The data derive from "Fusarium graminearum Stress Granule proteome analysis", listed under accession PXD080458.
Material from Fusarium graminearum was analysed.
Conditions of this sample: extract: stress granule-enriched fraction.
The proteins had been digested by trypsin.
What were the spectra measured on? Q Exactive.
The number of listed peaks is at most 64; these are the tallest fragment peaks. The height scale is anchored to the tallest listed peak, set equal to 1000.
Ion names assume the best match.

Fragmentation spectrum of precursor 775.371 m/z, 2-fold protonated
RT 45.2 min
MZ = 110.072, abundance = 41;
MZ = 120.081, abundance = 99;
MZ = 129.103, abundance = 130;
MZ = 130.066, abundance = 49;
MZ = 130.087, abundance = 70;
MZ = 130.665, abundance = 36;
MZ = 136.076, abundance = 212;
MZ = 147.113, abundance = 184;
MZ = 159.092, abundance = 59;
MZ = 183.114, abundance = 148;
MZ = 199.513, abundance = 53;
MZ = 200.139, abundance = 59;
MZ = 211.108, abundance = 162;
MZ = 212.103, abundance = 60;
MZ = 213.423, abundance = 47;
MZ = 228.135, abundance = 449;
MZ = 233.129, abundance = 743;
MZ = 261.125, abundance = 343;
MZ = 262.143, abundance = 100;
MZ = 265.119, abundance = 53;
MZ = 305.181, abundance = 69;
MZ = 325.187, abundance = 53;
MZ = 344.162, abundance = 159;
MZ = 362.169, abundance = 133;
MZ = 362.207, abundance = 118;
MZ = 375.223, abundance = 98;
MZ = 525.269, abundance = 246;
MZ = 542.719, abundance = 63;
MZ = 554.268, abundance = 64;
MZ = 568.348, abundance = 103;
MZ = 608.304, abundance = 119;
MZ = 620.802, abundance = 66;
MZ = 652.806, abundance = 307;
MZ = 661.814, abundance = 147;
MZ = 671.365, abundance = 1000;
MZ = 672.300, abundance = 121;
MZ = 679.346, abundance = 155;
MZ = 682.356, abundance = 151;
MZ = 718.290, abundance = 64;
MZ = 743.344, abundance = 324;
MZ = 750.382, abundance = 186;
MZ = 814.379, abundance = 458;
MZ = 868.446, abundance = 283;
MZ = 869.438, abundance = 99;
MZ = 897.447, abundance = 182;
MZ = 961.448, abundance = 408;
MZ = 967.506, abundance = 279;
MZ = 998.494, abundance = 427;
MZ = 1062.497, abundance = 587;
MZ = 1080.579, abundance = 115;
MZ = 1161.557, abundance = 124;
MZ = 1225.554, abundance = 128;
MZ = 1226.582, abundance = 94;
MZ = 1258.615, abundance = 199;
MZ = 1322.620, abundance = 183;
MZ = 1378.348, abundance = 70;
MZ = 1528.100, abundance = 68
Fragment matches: 147.113 -> y1, 305.181 -> y3, 362.207 -> y4, 525.269 -> y5, 672.300 -> y6, 743.344 -> y7, 814.379 -> y8, 961.448 -> y9, 1062.497 -> y10, 1225.554 -> y11, 1322.620 -> y12, 661.814 -> y12^2, 228.135 -> b2, 325.187 -> b3, 129.103 -> y1-18, 130.087 -> y1-17, 608.304 -> y6-64, 679.346 -> y7-64, 750.382 -> y8-64, 897.447 -> y9-64, 998.494 -> y10-64, 1161.557 -> y11-64, 1258.615 -> y12-64, 652.806 -> y12-18^2, 211.108 -> b2-17, 200.139 -> a2, 212.103 -> int(NP), 233.129 -> int(PY-28), 261.125 -> int(PY), 265.119 -> int(YT), 120.081 -> Imm-F, 136.076 -> Imm-Y
Possible sequences:
#1 INPYTFAAM(ox)YGTGK | 99%
Formula: C71H104N16O21S
Calculated monoisotopic mass: 1548.7283 Da
Share of listed intensity explained: 67%
Bonds covered: 11 of 13
Protein: Translocase of outer membrane 40 kDa subunit (FUG_LOCUS421448, A0A2H3HET7)
Position in protein: 92-105
Neutral mass: 1548.727 Da